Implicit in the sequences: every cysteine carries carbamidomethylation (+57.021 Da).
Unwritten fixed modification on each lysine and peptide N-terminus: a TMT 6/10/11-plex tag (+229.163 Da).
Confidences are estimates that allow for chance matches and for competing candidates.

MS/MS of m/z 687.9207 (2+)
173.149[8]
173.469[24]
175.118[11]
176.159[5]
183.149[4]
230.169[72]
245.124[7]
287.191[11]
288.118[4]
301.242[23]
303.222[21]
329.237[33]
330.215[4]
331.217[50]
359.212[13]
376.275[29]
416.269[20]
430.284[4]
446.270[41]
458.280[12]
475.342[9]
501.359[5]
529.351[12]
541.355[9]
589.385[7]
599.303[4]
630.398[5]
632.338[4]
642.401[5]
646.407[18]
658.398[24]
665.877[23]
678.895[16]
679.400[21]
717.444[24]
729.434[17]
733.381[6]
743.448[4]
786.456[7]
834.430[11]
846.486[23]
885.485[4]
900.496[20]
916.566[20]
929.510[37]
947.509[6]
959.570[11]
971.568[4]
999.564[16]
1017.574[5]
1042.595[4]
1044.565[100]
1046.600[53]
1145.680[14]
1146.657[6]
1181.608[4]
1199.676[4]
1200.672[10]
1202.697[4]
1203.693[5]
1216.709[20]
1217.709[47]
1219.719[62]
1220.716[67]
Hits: {"VSIEAGNVK": "99%"}
Theoretical neutral mass: 1373.8284 Da; Matched intensity: 39%; Bonds covered: 8 of 8; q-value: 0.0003; Organism: Chaetomium thermophilum; Residues the ladder does not order: none
Marked peaks:
tag ion: 230.17
y8: 1046.60
b1: 329.24
y1: 376.28
b4: 658.40
y5: 717.44
a1: 301.24
y6: 846.49
precursor-17^2+: 679.40
b7: 900.50
b2: 416.27
y4: 646.41
b5: 729.43
b8: 999.56
b3: 529.35
y7: 959.57
y2: 475.34
b6: 786.46
y3: 589.39
a3: 501.36
a4: 630.40
a8: 971.57
Further peaks fit a co-eluting peptide: TPITTADLASR, charge 2, m/z 687.89; its peaks: y1 175.12, y4 446.27, b3 541.36, y6 632.34, b4 642.40, y7 733.38, b5 743.45, y8 834.43, b7 929.51, y9 947.51, b8 1042.60, y10 1044.57, b10 1200.67

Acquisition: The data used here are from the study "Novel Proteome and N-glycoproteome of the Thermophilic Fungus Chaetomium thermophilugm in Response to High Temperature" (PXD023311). Species of origin: Thermochaetoides thermophila. Sample conditions: strain: CGMCC 3.17990; material: mycelium; medium: CCM medium; time: 3 days growth; temperature: 30, 50 and 55 °C mixed in one TMT set; fraction: 6. Protein cleavage by trypsin. Spectra from Q Exactive Plus, fragmentation method HCD.